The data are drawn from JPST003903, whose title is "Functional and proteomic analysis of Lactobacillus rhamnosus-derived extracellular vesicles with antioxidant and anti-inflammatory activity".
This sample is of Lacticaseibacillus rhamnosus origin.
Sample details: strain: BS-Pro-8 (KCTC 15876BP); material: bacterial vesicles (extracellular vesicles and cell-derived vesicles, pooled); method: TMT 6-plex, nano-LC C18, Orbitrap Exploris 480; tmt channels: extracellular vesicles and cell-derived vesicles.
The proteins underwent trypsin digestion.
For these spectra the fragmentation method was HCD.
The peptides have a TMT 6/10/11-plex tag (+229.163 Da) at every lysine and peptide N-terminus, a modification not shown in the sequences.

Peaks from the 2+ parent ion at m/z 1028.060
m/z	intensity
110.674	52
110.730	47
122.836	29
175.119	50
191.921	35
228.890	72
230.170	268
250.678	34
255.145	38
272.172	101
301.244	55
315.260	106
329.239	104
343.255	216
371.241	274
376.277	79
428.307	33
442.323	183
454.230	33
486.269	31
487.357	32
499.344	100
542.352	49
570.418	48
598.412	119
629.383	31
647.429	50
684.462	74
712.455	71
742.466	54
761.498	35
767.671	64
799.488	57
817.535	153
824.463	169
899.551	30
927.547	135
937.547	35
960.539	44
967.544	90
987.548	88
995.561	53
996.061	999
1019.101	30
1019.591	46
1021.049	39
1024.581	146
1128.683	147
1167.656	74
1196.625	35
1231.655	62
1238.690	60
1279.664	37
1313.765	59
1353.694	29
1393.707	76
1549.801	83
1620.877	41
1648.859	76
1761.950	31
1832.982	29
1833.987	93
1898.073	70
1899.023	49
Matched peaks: 175.119 y1; 230.170 cleaved tag; 255.145 y2-NH3; 272.172 y2; 315.260 a1; 343.255 b1; 371.241 y3; 442.323 b2; 454.230 internal PQID; 486.269 y4; 499.344 b3; 570.418 a4; 598.412 b4; 684.462 a5; 712.455 b5; 824.463 y7; 937.547 y8; 967.544 b8-CH4SO; 996.061 precursor-CH4SO²⁺; 1024.581 y9; 1167.656 b10-CH4SO; 1196.625 y11; 1231.655 b10; 1279.664 y12-CH4SO; 1393.707 y13-CH4SO; 1549.801 y15-CH4SO; 1620.877 b14-CH4SO; 1648.859 y16-CH4SO
Putative peptide: IVGVNM(+15.99)GDSIPQIDVPR
ID confidence: 99%
Modifications: oxidation on M6 | Calculated monoisotopic mass: 2054.1033 Da | Bond coverage: 13 of 16 | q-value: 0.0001 | Protein match: Aryl-alcohol dehydrogenase (BWR10_13190, A0A171J5S6) | Position in protein: 306-322 | Species: Lacticaseibacillus rhamnosus | Neutral mass: 2054.105 Da
Likely interfering peptide: VVNSLGQPVDGLGTIK, charge 2, m/z 1028.12; its peaks: 376.277 y1; 428.307 b2; 542.352 b3; 629.383 b4; 647.429 y4; 742.466 b5; 799.488 b6; 817.535 y6; 927.547 b7; 1128.683 y9; 1238.690 b10; 1313.765 y11